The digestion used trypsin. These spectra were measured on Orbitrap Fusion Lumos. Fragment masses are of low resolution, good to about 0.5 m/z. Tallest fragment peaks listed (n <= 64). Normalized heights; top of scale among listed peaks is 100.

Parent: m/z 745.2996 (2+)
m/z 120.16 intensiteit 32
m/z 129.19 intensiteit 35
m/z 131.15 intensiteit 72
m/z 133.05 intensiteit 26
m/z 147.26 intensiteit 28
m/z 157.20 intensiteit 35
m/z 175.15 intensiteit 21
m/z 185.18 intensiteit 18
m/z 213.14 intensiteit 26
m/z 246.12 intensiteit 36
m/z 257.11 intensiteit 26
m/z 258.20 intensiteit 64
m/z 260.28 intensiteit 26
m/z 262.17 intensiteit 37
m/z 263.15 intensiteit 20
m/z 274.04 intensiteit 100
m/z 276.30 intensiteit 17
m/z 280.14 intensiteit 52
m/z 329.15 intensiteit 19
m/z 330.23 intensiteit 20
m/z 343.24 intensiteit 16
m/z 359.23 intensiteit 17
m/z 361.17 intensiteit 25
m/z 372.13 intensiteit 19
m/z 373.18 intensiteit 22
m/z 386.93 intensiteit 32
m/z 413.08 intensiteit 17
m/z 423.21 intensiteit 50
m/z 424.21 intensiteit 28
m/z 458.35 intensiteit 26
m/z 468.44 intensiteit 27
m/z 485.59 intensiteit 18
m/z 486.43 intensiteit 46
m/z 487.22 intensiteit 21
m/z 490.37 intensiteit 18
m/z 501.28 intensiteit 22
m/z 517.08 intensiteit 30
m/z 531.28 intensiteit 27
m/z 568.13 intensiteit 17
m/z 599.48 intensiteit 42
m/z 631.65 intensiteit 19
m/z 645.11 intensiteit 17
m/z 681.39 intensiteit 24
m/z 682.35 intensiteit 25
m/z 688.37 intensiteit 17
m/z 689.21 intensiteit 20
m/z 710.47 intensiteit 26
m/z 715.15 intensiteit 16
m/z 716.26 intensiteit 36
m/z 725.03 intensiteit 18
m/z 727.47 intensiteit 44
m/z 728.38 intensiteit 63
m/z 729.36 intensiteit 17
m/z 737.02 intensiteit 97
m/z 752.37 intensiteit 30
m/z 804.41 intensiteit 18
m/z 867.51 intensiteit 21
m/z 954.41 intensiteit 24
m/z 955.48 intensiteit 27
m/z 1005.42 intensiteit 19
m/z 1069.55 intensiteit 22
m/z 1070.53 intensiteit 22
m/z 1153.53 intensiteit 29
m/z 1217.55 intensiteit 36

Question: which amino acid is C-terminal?
Lysine (K)

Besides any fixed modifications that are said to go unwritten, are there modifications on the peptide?
Yes. What should be reported: carbamidomethylation on C2 and oxidation on M10.

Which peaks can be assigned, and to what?
y1 at 147.26; y2 at 276.30; y3 at 423.21; y6 at 752.37; y7 at 867.51; y8 at 954.41; y9 at 1069.55; b2 at 274.04; y1-H2O at 129.19; a2 at 246.12; immonium F at 120.16

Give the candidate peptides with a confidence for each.
IC(+57.02)FDSDNNTM(+15.99)EK (high)

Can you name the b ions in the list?
b2.

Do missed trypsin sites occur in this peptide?
None.